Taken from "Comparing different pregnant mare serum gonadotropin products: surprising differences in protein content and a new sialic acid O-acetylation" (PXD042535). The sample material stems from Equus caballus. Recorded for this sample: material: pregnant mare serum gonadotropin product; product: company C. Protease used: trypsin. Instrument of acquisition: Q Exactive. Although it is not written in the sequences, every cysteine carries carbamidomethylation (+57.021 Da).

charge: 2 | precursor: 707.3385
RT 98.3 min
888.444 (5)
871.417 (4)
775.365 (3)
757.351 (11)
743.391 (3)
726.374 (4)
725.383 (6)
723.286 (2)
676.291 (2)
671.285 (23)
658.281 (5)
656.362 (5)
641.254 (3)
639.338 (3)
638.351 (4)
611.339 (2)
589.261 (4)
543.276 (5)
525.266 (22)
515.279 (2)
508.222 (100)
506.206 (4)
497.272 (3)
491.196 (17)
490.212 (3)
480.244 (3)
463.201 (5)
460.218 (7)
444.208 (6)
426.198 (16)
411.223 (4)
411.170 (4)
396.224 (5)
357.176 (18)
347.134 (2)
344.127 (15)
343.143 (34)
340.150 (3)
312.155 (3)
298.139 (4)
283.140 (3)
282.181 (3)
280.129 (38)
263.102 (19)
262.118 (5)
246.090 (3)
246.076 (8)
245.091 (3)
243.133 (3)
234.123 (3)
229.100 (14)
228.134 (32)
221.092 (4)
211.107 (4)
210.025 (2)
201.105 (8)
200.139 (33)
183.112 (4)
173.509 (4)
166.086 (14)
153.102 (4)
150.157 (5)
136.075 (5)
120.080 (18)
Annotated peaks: y1 (166.086); y2 (280.129); y3 (411.170); y4 (508.222); y5 (671.285); b2 (228.134); b3 (357.176); b4 (444.208); b5 (543.276); b6 (656.362); b7 (743.391); y2-H2O (262.118); y2-NH3 (263.102); y4-H2O (490.212); y4-NH3 (491.196); b2-NH3 (211.107); b3-NH3 (340.150); b4-H2O (426.198); b5-H2O (525.266); b6-H2O (638.351); b6-NH3 (639.338); b7-H2O (725.383); b8-H2O (888.444); a2 (200.139); a5 (515.279); internal PM-CO (201.105); internal PM (229.100); internal LE (243.133); internal MN (246.090); internal PMN (343.143); internal YPMN (506.206); imm(F) (120.080); imm(Y) (136.075)
Ranked matches:
* NLESVLSYPMNF 0.99
Modified residues: none
Molecular formula: C64H96N14O20S
Calculated monoisotopic mass: 1412.6646 Da
Precursor mass error: -1.5 ppm
Cleavages seen: 10 of 11
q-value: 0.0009
Protein's organism: Equus caballus
Neutral mass: 1412.662 Da
Specificity: one end was not made by the enzyme